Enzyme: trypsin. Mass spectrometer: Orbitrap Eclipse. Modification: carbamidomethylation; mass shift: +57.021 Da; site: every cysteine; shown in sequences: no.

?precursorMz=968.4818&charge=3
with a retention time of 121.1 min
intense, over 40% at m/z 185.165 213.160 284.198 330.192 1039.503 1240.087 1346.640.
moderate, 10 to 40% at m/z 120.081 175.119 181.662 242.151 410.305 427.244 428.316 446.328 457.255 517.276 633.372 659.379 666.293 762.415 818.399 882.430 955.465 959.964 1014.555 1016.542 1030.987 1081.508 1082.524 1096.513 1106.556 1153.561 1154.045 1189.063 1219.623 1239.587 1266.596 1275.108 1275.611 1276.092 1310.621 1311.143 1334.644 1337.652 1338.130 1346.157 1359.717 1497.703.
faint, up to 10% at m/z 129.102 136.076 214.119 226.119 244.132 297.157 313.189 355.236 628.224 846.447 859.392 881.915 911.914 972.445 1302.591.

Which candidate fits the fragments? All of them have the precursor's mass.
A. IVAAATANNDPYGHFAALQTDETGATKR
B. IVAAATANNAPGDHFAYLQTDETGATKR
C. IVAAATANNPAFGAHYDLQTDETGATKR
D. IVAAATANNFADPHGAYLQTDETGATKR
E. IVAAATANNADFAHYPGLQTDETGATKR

C; IVAAATANNPAFGAHYDLQTDETGATKR. Tally of matched b and y ions: 16 for A, 17 for B, 20 for C, 16 for D and 16 for E.

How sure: firm, 99%
What each peak is: 1039.503 -> y(19)++, 185.165 -> a(2), 1240.087 -> y(23)++ 13C, 213.160 -> b(2), 284.198 -> b(3), 1275.611 -> y(24)++ 13C, 1239.587 -> y(23)++, 1346.157 -> y(26)++, 175.119 -> y(1), 1189.063 -> y(22)++, 1153.561 -> y(21)++, 1310.621 -> y(25)++, 762.415 -> y(7), 1096.513 -> y(20)++, 1266.596 -> y(24)-NH3++, 1275.108 -> y(24)++, 242.151 -> internal-LQ, 1219.623 -> y(11), 1106.556 -> y(10), 633.372 -> y(6), 955.465 -> y(17)++, 1497.703 -> y(13), 1337.652 -> y(26)-NH3++, 120.081 -> imm(F), 1334.644 -> y(12), 1030.987 -> y(19)-NH3++, 881.915 -> y(16)++, 355.236 -> b(4), 214.119 -> internal-AAA, 136.076 -> imm(Y), 313.189 -> internal-VAAA